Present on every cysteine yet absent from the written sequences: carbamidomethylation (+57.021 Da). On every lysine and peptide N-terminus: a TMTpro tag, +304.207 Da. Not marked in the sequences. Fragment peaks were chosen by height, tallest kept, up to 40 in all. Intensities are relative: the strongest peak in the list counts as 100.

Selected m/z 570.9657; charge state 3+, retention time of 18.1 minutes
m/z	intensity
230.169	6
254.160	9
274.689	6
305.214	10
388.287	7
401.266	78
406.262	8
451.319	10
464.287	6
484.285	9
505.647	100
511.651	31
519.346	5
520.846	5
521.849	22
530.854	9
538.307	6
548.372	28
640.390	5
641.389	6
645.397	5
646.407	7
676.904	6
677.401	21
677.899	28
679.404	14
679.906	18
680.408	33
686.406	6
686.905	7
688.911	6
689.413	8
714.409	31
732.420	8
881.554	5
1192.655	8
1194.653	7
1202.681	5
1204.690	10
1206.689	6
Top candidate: TLS(ph)GS(ph)PRPK
How sure: 99%
Chemical formula: C56[13C]14H123N15[15N]4O25P2; Mass error: -0.6 ppm; Share of listed intensity explained: 26%; Bond coverage: 5 of 8; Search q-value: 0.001; Protein match: CDK5 and ABL1 enzyme substrate 1 (CABLES1, Q8TDN4); Measured neutral mass: 1709.875 Da; Order not fixed by the main ion series: S3-S5, P6-R7
Peak labels: 451.319 (y1+), 548.372 (y2+), 274.689 (y2++), 401.266 (y4++), 406.262 (b1+), 519.346 (b2+), 464.287 (y6-H3PO4++), 538.307 (p-H3PO4+++), 305.214 (cleaved tag)

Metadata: The material is from Homo sapiens. Experimental condition: strain: RPE1; material: cells; tmt mix: wild type and Cdh1 mutant, barasertib and untreated. Digestion of the proteins employed trypsin. Peptides were fragmented with HCD and the spectra were recorded on Orbitrap Eclipse.